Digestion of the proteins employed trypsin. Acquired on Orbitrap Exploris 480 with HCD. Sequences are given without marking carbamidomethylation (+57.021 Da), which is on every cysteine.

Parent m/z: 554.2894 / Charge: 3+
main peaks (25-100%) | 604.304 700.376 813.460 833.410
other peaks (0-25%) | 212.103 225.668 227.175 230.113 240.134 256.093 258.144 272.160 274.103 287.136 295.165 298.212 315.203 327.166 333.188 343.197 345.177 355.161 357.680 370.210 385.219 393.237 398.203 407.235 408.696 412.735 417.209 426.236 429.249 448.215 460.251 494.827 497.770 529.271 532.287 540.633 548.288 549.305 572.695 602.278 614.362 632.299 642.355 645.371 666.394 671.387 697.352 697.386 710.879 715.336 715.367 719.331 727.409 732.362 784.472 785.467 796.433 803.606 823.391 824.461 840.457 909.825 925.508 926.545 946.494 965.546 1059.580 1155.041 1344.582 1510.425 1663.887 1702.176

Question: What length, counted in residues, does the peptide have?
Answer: Length: 17 residues.

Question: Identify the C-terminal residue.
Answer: R, that is, arginine.

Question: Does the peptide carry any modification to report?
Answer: No, none.

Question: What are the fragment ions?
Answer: int. ASA-H2O 212.103, int. ASA 230.113, int. SVA-H2O 240.134, b3-H2O 256.093, int. SVA 258.144, int. SAL 272.160, b3 274.103, int. TQG 287.136, int. ALI 298.212, y3 333.188, int. ITQ 343.197, int. SVAS 345.177, b4-H2O 355.161, y7-H2O 2+ 357.680, y8-NH3 2+ 408.696, y8 2+ 417.209, y4 448.215, y5-H2O 529.271, parent-H2O 3+ 548.288, b7 602.278, y6 604.304, b8-H2O 697.352, y7-NH3 715.336, b8 715.367, y7 732.362, y8 833.410, y9 946.494, y10 1059.580

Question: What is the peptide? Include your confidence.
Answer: ADSVASALITQGVDASR
Certainty: near certain

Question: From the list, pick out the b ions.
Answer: b3, b7 and b8.

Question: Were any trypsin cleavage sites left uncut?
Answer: No, none.

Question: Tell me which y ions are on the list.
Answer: y3, y4, y6, y7, y8, y9 and y10.

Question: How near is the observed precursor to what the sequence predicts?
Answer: Calculation gives m/z 554.2882, hence an error of +2.2 ppm.